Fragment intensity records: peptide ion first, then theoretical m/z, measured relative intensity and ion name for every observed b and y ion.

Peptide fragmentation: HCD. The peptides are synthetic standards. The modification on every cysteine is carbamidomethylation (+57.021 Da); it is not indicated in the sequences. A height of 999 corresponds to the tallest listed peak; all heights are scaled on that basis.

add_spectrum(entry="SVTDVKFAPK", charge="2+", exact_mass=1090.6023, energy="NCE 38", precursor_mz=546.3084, peak_list=[
    (147.113, 227, "y1"),
    (187.108, 847, "b2"),
    (244.166, 999, "y2"),
    (288.155, 107, "b3"),
    (295.687, 19, "y5^2"),
    (315.203, 329, "y3"),
    (345.221, 112, "y6^2"),
    (402.734, 62, "y7^2"),
    (403.182, 131, "b4"),
    (453.258, 190, "y8^2"),
    (462.271, 425, "y4"),
    (473.256, 19, "b9^2"),
    (502.251, 39, "b5"),
    (502.792, 18, "y9^2"),
    (590.366, 271, "y5"),
    (630.346, 6, "b6"),
    (689.434, 217, "y6"),
    (777.414, 47, "b7"),
    (804.461, 141, "y7"),
    (848.451, 30, "b8"),
    (905.509, 306, "y8")
])

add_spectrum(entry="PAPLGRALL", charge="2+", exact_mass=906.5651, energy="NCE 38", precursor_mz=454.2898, peak_list=[
    (132.102, 352, "y1"),
    (169.097, 390, "b2"),
    (245.186, 128, "y2"),
    (370.245, 209, "y7^2"),
    (529.346, 730, "y5"),
    (642.430, 699, "y6"),
    (739.482, 999, "y7"),
    (810.520, 268, "y8")
])

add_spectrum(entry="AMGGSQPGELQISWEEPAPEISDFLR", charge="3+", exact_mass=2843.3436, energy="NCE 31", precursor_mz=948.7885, peak_list=[
    (175.119, 162, "y1"),
    (404.160, 29, "b5"),
    (435.271, 132, "y3"),
    (488.759, 339, "y8^2"),
    (532.218, 125, "b6"),
    (637.325, 174, "y11^2"),
    (637.330, 174, "y5"),
    (750.414, 206, "y6"),
    (815.335, 36, "b9"),
    (879.457, 105, "y7"),
    (928.419, 98, "b10"),
    (976.510, 604, "y8"),
    (1047.547, 102, "y9"),
    (1056.478, 104, "b11"),
    (1144.600, 999, "y10"),
    (1169.562, 133, "b12"),
    (1256.594, 45, "b13"),
    (1273.642, 169, "y11"),
    (1402.685, 38, "y12")
])